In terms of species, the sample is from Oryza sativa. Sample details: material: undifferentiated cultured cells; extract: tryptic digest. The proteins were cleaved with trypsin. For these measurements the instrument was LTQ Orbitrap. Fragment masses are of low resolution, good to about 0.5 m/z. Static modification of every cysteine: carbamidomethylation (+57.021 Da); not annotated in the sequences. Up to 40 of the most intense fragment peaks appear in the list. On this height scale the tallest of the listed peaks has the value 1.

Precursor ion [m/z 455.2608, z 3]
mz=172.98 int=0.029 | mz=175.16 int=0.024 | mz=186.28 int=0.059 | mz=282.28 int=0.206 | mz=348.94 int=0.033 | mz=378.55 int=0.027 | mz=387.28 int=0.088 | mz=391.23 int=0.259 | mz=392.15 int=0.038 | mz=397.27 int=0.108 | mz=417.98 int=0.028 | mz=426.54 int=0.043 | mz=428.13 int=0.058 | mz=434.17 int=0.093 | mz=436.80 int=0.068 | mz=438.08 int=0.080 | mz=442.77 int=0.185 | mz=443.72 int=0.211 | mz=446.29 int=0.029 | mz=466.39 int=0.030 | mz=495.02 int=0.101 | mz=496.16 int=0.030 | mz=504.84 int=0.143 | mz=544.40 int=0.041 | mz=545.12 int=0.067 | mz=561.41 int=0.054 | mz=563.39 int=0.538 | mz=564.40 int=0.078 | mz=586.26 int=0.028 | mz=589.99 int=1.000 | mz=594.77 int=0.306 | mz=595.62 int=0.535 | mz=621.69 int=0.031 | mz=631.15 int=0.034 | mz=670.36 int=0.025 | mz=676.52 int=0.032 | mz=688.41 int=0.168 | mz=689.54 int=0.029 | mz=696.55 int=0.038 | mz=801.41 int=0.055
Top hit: GKGISSSAIPYKR, probability 50%; GKGISSSALPYKR, probability 50%
The sequence fits with Ile and with Leu.
Fragment annotation, assuming the first:
- 175.16: y(1)
- 186.28: b(2)
- 282.28: y(4)++
- 397.27: b(12)+++
- 417.98: y(7)++
- 466.39: y(3)
- 504.84: y(9)++
- 561.41: y(10)++
- 563.39: y(4)
- 564.40: y(4) M+1
- 589.99: y(11)++
- 595.62: b(12)++
- 670.36: b(8)-H2O
- 676.52: y(5)
- 688.41: b(8)
- 689.54: b(8) M+1
- 801.41: b(9)